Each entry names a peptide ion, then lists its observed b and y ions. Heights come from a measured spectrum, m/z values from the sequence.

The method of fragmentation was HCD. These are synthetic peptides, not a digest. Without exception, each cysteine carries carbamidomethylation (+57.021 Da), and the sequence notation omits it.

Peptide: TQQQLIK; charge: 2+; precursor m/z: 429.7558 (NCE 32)
147.113 <100> = y1
230.114 <45> = b2
260.197 <60> = y2
373.281 <39> = y3
486.231 <19> = b4
501.340 <17> = y4
599.315 <18> = b5
629.398 <83> = y5
757.457 <20> = y6

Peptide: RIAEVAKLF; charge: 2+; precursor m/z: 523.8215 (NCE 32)
166.086 <9> = y1
279.170 <22> = y2
384.740 <3> = b7^2+
407.265 <4> = y3
441.282 <71> = b8^2+
470.272 <14> = b4
478.302 <1> = y4
569.341 <28> = b5
640.378 <100> = b6
768.473 <76> = b7
881.557 <2> = b8

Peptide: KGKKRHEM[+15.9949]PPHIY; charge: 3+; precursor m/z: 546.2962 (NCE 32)
182.081 <7> = y1
295.165 <23> = y2
432.762 <2> = b7^2+
506.279 <2> = b8^2+
603.332 <2> = b10^2+
626.330 <5> = y5
662.335 <2> = y10^2+
671.862 <100> = b11^2+
726.382 <2> = y11^2+
728.404 <2> = b12^2+
754.893 <19> = y12^2+

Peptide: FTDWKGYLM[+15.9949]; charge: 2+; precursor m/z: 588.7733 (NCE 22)
166.053 <38> = y1
249.123 <47> = b2
279.137 <15> = y2
364.150 <10> = b3
442.201 <1> = y3
464.715 <3> = y7^2+
499.222 <6> = y4
506.250 <2> = b8^2+
515.239 <8> = y8^2+
550.230 <5> = b4
627.317 <12> = y5
678.325 <3> = b5
735.346 <1> = b6
813.396 <22> = y6
898.409 <13> = b7
928.423 <100> = y7
1011.493 <36> = b8
1029.471 <24> = y8

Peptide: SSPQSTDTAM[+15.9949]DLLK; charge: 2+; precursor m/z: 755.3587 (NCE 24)
147.113 <1> = y1
400.183 <2> = b4
668.327 <100> = y12^2+
706.380 <1> = y6
711.843 <2> = y13^2+
807.428 <2> = y7
922.455 <3> = y8
1023.503 <4> = y9
1110.535 <9> = y10
1238.593 <1> = y11
1335.646 <1> = y12

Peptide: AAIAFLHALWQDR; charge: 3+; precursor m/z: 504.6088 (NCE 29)
143.081 <18> = b2
175.119 <7> = y1
256.166 <10> = b3
290.146 <3> = y2
327.203 <2> = b4
418.204 <6> = y3
463.236 <44> = y7^2+
519.778 <17> = y8^2+
593.312 <33> = y9^2+
604.284 <18> = y4
628.830 <100> = y10^2+
685.372 <57> = y11^2+
717.368 <20> = y5
720.891 <15> = y12^2+
788.405 <38> = y6
925.464 <28> = y7
1038.548 <7> = y8
1185.616 <2> = y9

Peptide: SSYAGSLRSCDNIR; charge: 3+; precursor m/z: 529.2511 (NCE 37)
175.071 <12> = b2
175.119 <19> = y1
288.203 <3> = y2
338.135 <2> = b3
402.246 <26> = y3
460.722 <1> = y7^2+
517.273 <4> = y4
560.780 <7> = y9^2+
589.291 <65> = y10^2+
624.809 <100> = y11^2+
677.304 <4> = y5
706.341 <52> = y12^2+
749.857 <11> = y13^2+
764.336 <16> = y6

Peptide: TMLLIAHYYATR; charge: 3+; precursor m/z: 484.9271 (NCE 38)
175.119 <34> = y1
233.095 <31> = b2
346.180 <3> = b3
347.204 <12> = y3
405.698 <54> = y6^2+
441.217 <27> = y7^2+
497.759 <6> = y8^2+
510.267 <55> = y4
554.301 <9> = y9^2+
673.330 <100> = y5
810.389 <53> = y6
881.426 <77> = y7
994.510 <34> = y8
1107.595 <5> = y9

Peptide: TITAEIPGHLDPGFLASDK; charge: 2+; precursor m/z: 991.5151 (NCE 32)
147.113 <5> = y1
215.139 <19> = b2
262.140 <6> = y2
316.187 <12> = b3
349.172 <13> = y3
387.224 <13> = b4
420.209 <12> = y4
516.266 <35> = b5
533.293 <7> = y5
600.306 <6> = y11^2+
628.817 <2> = y12^2+
629.350 <5> = b6
677.344 <24> = y13^2+
680.361 <3> = y6
733.886 <6> = y14^2+
737.383 <3> = y7
817.433 <2> = b16^2+
833.925 <1> = y16^2+
834.436 <100> = y8
884.449 <4> = y17^2+
920.484 <3> = b9
949.463 <13> = y9
1033.568 <2> = b10
1062.547 <7> = y10
1148.595 <8> = b11
1199.605 <6> = y11
1256.627 <5> = y12
1353.680 <61> = y13
1449.737 <2> = b14
1466.764 <4> = y14
1562.821 <1> = b15
1595.806 <2> = y15
1633.858 <1> = b16

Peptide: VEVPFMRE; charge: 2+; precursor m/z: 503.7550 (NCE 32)
229.118 <73> = b2
304.162 <2> = y2
328.187 <3> = b3
340.165 <21> = y5^2+
389.699 <1> = y6^2+
435.202 <5> = y3
582.270 <11> = y4
679.323 <100> = y5
778.392 <26> = y6
907.434 <7> = y7

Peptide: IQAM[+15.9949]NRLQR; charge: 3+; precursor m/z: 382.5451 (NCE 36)
175.119 <100> = y1
242.150 <14> = b2
286.685 <6> = y4^2+
303.178 <30> = y2
343.706 <32> = y5^2+
416.262 <48> = y3
452.743 <22> = y7^2+
516.772 <14> = y8^2+
686.406 <2> = y5
730.366 <2> = b6

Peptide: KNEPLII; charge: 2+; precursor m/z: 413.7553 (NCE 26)
132.102 <69> = y1
243.145 <3> = b2
245.186 <22> = y2
291.666 <2> = b5^2+
372.188 <11> = b3
455.323 <1> = y4
469.241 <11> = b4
582.325 <100> = b5
695.409 <57> = b6